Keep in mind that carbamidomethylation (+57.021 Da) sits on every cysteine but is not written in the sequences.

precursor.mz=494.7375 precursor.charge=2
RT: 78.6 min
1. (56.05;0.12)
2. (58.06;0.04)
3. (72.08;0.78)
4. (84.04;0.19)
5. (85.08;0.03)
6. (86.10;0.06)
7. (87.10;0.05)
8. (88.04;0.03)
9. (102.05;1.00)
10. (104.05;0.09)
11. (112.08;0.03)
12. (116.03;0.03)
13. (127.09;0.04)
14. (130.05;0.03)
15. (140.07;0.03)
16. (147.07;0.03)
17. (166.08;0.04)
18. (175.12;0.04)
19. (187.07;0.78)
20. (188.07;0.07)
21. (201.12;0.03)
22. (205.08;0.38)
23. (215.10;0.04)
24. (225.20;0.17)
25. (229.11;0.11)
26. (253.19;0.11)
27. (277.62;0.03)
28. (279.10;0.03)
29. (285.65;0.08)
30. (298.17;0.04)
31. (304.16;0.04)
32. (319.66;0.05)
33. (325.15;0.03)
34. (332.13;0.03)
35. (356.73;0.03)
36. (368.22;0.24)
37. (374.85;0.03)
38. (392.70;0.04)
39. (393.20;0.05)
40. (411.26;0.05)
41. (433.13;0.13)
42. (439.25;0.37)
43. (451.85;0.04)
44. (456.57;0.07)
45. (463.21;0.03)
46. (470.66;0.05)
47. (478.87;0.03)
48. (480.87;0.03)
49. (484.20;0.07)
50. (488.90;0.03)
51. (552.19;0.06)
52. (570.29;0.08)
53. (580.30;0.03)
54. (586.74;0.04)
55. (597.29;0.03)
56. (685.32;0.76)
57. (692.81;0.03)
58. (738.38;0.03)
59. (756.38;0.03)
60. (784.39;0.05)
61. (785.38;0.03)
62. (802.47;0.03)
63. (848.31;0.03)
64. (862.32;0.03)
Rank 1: [+26.0157]-LLDAMDVEG, probability 90%
PTMs: an acetaldehyde adduct on the N-terminus
Calculated monoisotopic mass: 987.4583 Da
Matched intensity: 73%
Bonds covered: 6 of 8
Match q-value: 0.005
Protein's organism: Haloferax mediterranei
Precursor neutral mass: 987.460 Da
Stretches of unproven order: L1-L2, E8-G9
Labelled peaks:
72.08	V immonium
84.04	E-H2O immonium
86.10	L/I immonium
88.04	D immonium
102.05	E immonium
104.05	M immonium
187.07	y2-H2O
205.08	y2
215.10	internal-DV
225.20	a2
253.19	b2
368.22	b3
433.13	internal-DAMD
439.25	b4
570.29	b5
685.32	b6
784.39	b7

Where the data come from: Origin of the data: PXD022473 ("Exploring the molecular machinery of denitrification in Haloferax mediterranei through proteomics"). Organism(s): Haloferax mediterranei ATCC 33500. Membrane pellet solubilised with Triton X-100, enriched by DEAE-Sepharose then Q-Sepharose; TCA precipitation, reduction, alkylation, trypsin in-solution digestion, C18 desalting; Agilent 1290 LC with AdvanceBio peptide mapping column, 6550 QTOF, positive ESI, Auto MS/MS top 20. Recorded for this sample: strain: R-4 (ATCC 33500); material: membrane fraction (detergent micelles); genotype: wild type; treatment: anaerobic with 50 mM nitrate (denitrifying); time: 6 days anaerobic incubation; medium: 20% salt water with 0.5% yeast extract; extract: Triton X-100 solubilised membrane proteins; method: reversed-phase peptide LC, positive ESI QTOF, Auto MS/MS. Digestion protease: trypsin. The data were collected using CID fragmentation.